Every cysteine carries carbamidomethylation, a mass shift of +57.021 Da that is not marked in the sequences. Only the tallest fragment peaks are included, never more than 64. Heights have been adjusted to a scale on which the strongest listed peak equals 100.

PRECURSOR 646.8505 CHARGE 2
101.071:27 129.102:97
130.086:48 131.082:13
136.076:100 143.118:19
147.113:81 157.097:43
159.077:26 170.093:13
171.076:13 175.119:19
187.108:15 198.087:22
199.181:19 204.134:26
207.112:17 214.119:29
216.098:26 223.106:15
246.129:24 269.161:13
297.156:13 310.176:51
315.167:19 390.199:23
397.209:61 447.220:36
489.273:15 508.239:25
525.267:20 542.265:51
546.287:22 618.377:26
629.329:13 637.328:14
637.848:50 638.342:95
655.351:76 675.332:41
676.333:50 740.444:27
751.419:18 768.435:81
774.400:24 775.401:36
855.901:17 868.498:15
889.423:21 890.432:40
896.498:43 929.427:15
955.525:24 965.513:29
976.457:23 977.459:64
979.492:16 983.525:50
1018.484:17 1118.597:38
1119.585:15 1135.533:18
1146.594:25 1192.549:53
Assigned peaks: y1 = 147.113, y2 = 310.176, y3 = 397.209, y4 = 525.267, y5 = 638.342, b4 = 542.265, b5 = 655.351, b6 = 768.435, b7 = 896.498, b8 = 983.525, b9 = 1146.594, y1-18 = 129.102, y1-17 = 130.086, y4-17 = 508.239, b6-17 = 751.419, b8-18 = 965.513, a1 = 101.071, a6 = 740.444, a7 = 868.498, a8 = 955.525, a9 = 1118.597, parent-18^2 = 637.848, QS-18 internal = 198.087, QS internal = 216.098, Y immonium = 136.076
Likeliest peptide: QRQEIIQSYK, probability 99%
Mods: none
Chemical formula: C56H93N17O18
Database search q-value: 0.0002
Source protein: Annexin (ANXA6, F6W787)
Position in protein: 54-63
Observed mass: 1291.686 Da

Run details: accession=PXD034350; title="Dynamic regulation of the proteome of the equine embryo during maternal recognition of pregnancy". Source organism: Equus caballus. Recorded for this sample: material: embryo (conceptus). Digestion protease: trypsin. MS2 spectra: HCD, acquired on Q Exactive HF.